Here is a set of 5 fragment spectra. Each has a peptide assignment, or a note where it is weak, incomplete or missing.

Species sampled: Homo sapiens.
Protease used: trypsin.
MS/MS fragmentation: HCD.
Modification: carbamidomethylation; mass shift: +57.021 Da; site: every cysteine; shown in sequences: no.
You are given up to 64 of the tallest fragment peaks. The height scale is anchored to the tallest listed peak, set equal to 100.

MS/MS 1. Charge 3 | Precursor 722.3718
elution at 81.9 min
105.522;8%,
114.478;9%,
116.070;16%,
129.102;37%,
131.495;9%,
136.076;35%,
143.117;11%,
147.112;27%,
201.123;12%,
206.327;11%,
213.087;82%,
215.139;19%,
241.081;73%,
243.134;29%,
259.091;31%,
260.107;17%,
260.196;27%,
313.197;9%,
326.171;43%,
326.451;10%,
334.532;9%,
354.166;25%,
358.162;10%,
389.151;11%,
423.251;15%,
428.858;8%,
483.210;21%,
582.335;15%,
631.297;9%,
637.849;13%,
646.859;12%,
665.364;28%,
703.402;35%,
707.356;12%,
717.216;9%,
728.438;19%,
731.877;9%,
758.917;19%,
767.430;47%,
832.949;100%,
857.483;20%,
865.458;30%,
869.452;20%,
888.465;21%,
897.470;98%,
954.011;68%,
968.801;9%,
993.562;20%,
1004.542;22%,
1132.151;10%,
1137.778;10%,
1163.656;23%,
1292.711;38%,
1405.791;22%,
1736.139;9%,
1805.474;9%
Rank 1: [Acetyl]-TDLEMQIEGLKEELAYLK
Posterior probability: 0.99
Could also be: none
Mods: acetylation on the N-terminus | Precursor mass error: -1.7 ppm | Taxon: Homo sapiens
Annotation: 116.070 is a1, 129.102 is y1-H2O, 136.076 is imm(Y), 147.112 is y1, 215.139 is internal-LE-CO, 241.081 is b2-H2O, 243.134 is internal-LE, 259.091 is b2, 260.107 is internal-MQ, 260.196 is y2, 354.166 is b3-H2O, 358.162 is internal-DLE, 389.151 is internal-EMQ, 483.210 is b4-H2O, 582.335 is y10²⁺, 637.849 is y11-H2O²⁺, 646.859 is y11²⁺, 703.402 is y12²⁺, 758.917 is y13-NH3²⁺, 767.430 is y13²⁺, 832.949 is y14²⁺, 865.458 is y7, 888.465 is y15-H2O²⁺, 897.470 is y15²⁺, 954.011 is y16²⁺, 993.562 is y8, 1163.656 is y10, 1292.711 is y11, 1405.791 is y12

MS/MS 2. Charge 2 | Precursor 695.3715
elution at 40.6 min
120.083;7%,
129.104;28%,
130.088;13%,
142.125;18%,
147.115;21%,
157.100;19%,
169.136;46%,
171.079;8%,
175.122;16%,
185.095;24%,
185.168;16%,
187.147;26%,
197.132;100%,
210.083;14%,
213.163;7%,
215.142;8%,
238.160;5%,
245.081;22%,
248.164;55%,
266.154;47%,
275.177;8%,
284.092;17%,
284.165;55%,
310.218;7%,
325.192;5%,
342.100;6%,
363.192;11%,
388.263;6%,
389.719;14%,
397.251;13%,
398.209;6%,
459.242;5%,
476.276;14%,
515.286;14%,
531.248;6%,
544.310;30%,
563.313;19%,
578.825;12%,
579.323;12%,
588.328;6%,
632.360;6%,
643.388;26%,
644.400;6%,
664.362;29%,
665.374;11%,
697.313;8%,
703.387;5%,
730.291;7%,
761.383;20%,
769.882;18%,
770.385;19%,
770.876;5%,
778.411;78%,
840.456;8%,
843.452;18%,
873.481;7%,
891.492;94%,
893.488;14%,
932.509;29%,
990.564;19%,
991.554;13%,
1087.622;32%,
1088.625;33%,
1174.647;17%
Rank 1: LTSPVINTSLDTK selected as M+1
Posterior probability: 0.90
Could also be: none
Mods: none | Taxon: Homo sapiens
Annotation: 129.104 is y1-H2O, 130.088 is y1-NH3, 147.115 is y1, 157.100 is internal-SP-CO, 185.095 is internal-SP, 185.168 is internal-VI-CO, 187.147 is a2, 197.132 is b2-H2O, 213.163 is internal-VI, 215.142 is b2, 248.164 is y2, 284.165 is b3-H2O, 310.218 is internal-PVI, 363.192 is y3, 397.251 is internal-SPVI, 476.276 is y4, 544.310 is y10²⁺, 563.313 is y5, 578.825 is y11-H2O²⁺, 579.323 is y11-H2O²⁺+i, 664.362 is y6, 761.383 is y7-NH3, 778.411 is y7, 873.481 is y8-H2O, 891.492 is y8, 990.564 is y9, 1087.622 is y10, 1088.625 is y10+i, 1174.647 is y11

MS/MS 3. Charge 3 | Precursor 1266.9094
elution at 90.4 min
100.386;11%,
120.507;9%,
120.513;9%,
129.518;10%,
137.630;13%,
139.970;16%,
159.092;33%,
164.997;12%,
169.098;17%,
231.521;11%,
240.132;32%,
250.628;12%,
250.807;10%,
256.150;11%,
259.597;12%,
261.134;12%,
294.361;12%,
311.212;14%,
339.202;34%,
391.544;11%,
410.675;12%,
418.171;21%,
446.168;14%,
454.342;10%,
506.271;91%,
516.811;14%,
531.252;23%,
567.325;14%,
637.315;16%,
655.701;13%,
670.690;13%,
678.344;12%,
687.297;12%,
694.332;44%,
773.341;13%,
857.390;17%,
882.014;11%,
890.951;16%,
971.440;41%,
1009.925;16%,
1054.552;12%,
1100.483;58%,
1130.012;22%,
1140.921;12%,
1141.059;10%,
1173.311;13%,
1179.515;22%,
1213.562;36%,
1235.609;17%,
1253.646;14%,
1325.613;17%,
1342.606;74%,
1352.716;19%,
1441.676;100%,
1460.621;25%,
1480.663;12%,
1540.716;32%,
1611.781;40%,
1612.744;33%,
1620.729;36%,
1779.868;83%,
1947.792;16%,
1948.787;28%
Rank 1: GSDWLGDQ[Deamidated]DAIHYMTEQAPAAVVELENYGMPFSR
Posterior probability: 0.45
Could also be: GSDWLGDQDAIHYMTEQ[Deamidated]APAAVVELENYGMPFSR, 0.35; GSDWLGDQDAIHYMTEQAPAAVVELENYGMPFSR selected as M+1, 0.10
Taxon: Homo sapiens
Annotation, assuming the first: 159.092 is imm(W), 169.098 is internal-AP, 240.132 is internal-APA, 339.202 is internal-PAAV, 418.171 is a4, 446.168 is b4, 506.271 is y4, 637.315 is y5, 694.332 is y6, 857.390 is y7, 971.440 is y8, 1100.483 is y9, 1179.515 is b22²⁺, 1213.562 is y10, 1342.606 is y11, 1441.676 is y12, 1611.781 is y14, 1620.729 is y29²⁺, 1779.868 is y16, 1948.787 is b17

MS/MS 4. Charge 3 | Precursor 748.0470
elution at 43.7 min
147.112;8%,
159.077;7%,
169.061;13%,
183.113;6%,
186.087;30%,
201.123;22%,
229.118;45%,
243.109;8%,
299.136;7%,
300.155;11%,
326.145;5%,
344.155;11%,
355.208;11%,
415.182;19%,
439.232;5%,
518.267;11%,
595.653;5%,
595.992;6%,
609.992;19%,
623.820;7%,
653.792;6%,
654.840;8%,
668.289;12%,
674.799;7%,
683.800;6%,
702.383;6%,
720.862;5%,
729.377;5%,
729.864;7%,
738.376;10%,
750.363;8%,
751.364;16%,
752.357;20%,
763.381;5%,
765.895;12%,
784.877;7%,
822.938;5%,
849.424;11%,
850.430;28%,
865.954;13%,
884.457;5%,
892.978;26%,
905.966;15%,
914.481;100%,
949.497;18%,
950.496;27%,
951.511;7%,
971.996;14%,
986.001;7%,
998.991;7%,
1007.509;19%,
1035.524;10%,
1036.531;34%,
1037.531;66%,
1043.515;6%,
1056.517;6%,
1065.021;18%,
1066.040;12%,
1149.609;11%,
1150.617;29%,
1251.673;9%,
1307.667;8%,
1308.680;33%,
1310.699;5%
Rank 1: LDADPSLQRVRQ[Deamidated]EESEQIK
Posterior probability: 0.50
Could also be: LDADPSLQRVRQEESEQ[Deamidated]IK, 0.30; LDADPSLQ[Deamidated]RVRQEESEQIK, 0.15
Positional isomers that this scan does not fully resolve.
Taxon: Homo sapiens
Annotation, assuming the first: 147.112 is y1, 201.123 is a2, 229.118 is b2, 300.155 is b3, 415.182 is b4, 623.820 is y10²⁺, 765.895 is y12²⁺, 865.954 is y14²⁺, 905.966 is y15-NH3²⁺, 914.481 is y15²⁺, 971.996 is y16²⁺, 998.991 is y17-NH3²⁺, 1007.509 is y17²⁺, 1056.517 is y18-NH3²⁺, 1065.021 is y18²⁺, 1251.673 is b11

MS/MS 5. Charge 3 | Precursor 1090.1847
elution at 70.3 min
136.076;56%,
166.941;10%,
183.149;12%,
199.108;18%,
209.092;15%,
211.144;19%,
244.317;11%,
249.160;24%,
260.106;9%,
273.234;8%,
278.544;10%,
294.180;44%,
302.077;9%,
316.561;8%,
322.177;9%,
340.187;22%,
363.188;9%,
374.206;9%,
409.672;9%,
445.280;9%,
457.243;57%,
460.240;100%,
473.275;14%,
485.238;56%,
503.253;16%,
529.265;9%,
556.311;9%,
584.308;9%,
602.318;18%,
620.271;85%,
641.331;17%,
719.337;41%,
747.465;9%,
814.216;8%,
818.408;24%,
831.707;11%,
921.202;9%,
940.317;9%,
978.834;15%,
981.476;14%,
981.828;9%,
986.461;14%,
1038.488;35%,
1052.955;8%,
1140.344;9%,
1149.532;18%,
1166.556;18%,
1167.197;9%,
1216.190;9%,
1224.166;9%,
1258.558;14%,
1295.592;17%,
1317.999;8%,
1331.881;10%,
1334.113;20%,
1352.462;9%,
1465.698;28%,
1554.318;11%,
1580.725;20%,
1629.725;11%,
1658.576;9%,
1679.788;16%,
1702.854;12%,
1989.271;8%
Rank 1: EPLYVGVDDDKANATVDGLEQGYVVCPSEK selected as M+1
Posterior probability: 0.85
Could also be: anything else, 0.15
Mods: only the fixed ones | Taxon: Homo sapiens
Annotation: 136.076 is imm(Y), 183.149 is internal-PL-CO, 199.108 is a2, 209.092 is b2-H2O, 211.144 is internal-PL, 260.106 is internal-VC, 322.177 is b3-H2O, 340.187 is b3, 363.188 is y3, 374.206 is internal-PLY, 460.240 is y4, 473.275 is internal-PLYV, 485.238 is b4-H2O, 503.253 is b4, 584.308 is b5-H2O, 602.318 is b5, 620.271 is y5, 641.331 is b6-H2O, 719.337 is y6, 818.408 is y7, 981.476 is y8, 1038.488 is y9, 1149.532 is y10-NH3, 1166.556 is y10, 1295.592 is y11, 1465.698 is y13, 1580.725 is y14, 1679.788 is y15